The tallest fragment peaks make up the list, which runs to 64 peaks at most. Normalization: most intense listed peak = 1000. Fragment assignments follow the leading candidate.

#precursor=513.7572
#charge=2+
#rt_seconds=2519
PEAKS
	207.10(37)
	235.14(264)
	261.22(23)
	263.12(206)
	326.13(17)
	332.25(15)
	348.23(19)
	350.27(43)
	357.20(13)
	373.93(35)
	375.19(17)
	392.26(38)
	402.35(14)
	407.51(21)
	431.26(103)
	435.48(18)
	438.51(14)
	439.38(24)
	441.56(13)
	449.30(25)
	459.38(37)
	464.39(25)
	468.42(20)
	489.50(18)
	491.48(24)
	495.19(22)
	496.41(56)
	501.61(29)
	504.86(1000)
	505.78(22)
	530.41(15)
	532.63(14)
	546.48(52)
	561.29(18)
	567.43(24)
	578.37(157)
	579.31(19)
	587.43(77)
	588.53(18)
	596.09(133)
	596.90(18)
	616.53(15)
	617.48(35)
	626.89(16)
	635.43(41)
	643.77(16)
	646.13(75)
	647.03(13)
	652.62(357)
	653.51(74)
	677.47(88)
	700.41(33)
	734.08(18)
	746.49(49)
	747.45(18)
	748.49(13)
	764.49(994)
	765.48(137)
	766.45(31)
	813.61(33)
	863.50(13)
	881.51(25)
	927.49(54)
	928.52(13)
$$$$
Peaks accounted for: precursor-H2O 2+ (504.86), y6 (764.49), a2 (235.14), b2 (263.12), y4 (578.37), y6 13C (765.48), b4-H2O (431.26), y5 (677.47), y7 (927.49), y6-H2O (746.49), b3 (350.27), b5 (635.43), y3 (392.26), b5-H2O (617.48), b6 (766.45), b4 (449.30), y7 2+ (464.39), y2 (261.22), y4 13C (579.31), y7 13C (928.52)
Likeliest peptide: VYSVWMNK [near certain]
Chemical formula: C48H71N11O12S | Error: -0.6 ppm | Cleavages seen: 6 of 7 | Source protein: M18 family aminopeptidase (SAMN02745229_02352, A0A1M5ZKM1)

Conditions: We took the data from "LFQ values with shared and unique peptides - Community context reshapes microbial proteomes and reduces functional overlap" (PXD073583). Recorded for this sample: medium: YCFA medium. The sample was digested using trypsin. Method used for fragmentation: CID. MS2 resolution: low (0.5 m/z tolerance).